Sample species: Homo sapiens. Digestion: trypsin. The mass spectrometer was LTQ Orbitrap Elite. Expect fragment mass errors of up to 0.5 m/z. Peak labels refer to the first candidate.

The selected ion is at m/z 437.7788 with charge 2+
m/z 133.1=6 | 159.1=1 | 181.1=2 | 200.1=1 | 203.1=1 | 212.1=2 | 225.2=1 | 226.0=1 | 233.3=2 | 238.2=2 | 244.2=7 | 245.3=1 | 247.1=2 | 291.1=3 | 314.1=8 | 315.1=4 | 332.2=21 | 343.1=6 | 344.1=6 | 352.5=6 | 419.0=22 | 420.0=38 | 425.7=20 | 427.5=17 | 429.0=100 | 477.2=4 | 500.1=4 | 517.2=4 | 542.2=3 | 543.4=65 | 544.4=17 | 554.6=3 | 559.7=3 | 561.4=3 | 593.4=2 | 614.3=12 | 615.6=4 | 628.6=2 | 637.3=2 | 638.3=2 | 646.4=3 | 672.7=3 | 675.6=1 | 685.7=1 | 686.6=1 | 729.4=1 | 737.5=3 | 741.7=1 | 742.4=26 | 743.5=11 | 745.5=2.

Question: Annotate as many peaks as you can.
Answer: 181.1 -> y1; 543.4 -> y5; 614.3 -> y6; 742.4 -> y8; 332.2 -> b4; 500.1 -> b6; 244.2 -> b3-NH3; 314.1 -> b4-H2O; 233.3 -> a3; 429.0 -> precursor-H2O²⁺; 544.4 -> y5 M+1; 743.5 -> y8 M+1

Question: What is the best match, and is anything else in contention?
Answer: K(+4)GAAPAPPR(+6), very high

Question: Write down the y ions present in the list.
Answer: y1, y5, y6 and y8.

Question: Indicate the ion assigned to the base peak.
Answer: The peak at m/z 429.0 comes from precursor-H2O²⁺, that is, the whole peptide after loss of water.

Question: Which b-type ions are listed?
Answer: b4 and b6.

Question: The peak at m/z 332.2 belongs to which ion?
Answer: The peak at m/z 332.2 comes from b4, that is, the first 4 residues (KGAA), charge 1+.